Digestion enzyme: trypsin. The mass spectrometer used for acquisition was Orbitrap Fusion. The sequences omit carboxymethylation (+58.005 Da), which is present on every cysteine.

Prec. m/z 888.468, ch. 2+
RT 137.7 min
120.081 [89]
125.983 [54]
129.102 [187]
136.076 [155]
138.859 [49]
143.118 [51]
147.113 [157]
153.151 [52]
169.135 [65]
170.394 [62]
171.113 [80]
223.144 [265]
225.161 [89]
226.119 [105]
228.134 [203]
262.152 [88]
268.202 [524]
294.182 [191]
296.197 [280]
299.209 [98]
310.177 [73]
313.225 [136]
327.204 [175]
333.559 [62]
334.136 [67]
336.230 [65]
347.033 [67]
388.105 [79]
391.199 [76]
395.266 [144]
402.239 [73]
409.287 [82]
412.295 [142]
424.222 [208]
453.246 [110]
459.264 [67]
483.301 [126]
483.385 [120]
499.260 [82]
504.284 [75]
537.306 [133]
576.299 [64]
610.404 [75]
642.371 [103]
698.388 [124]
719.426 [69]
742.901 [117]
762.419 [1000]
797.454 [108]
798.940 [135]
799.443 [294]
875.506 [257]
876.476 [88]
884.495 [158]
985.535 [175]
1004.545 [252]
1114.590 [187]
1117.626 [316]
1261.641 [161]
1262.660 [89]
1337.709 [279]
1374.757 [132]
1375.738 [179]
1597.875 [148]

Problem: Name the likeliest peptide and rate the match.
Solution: [Acetyl]-M[Oxidation]LVLFETSVGYAIFK (confidence 0.99)

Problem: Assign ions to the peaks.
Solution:
m/z 294.182: y(2)
m/z 1114.590: y(10)
m/z 129.102: y(1)-H2O
m/z 985.535: y(9)
m/z 1261.641: y(11)
m/z 884.495: y(8)
m/z 147.113: y(1)
m/z 136.076: Imm-Y
m/z 1374.757: y(12)
m/z 698.388: y(6)
m/z 797.454: y(7)
m/z 120.081: Imm-F
Probably co-isolated: VGLGLGYLELPQINYK [z=2] - y(2) 310.177, b(4) 327.204, y(3) 424.222, y(4) 537.306, y(6) 762.419, y(7) 875.506, y(8) 1004.545, y(9) 1117.626, y(11) 1337.709